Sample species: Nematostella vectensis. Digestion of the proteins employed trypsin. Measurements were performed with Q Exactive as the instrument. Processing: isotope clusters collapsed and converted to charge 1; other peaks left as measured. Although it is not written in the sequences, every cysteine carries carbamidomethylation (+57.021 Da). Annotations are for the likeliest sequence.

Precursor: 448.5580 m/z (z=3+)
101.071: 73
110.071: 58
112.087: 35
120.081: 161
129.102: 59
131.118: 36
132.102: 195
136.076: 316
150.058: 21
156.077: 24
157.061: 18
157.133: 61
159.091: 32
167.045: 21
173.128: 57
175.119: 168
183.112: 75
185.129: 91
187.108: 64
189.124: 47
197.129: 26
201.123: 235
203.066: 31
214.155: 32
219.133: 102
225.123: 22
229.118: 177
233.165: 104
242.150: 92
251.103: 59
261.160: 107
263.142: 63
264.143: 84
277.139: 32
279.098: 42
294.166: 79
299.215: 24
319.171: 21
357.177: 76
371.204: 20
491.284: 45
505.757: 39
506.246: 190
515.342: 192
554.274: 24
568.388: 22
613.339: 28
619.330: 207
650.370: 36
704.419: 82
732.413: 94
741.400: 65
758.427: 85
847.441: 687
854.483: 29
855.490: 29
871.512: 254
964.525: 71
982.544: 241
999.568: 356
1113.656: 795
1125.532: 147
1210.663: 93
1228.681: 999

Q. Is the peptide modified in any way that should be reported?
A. Modifications to report: none.

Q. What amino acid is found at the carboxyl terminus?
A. The residue is leucine or isoleucine (L/I).

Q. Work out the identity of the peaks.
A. y1 +L 132.102, y2 +S 219.133, b2 +HR 294.166, b4 +PD 506.246, b5 +L 619.330, b6 +I 732.413, b7 +D 847.441, b8^2 +Y 505.757, b9 +D 1125.532, y2-H2O 201.123, b2-NH3 277.139, b3-H2O^2 187.108, a6 704.419, imm H 110.071, imm R-NH3 112.087, imm Y 136.076

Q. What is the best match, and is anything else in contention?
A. HRPDLIDYDSL
ID confidence: firm, 99%
Other candidates: none in contention

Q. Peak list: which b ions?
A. b2, b4, b5, b6, b7, b8 and b9.

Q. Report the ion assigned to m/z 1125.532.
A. The ion b9 gives the peak at m/z 1125.532; it corresponds to the first 9 residues (HRPDLIDYD), charge 1+.

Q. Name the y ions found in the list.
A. y1 and y2.

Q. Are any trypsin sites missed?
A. No site was missed.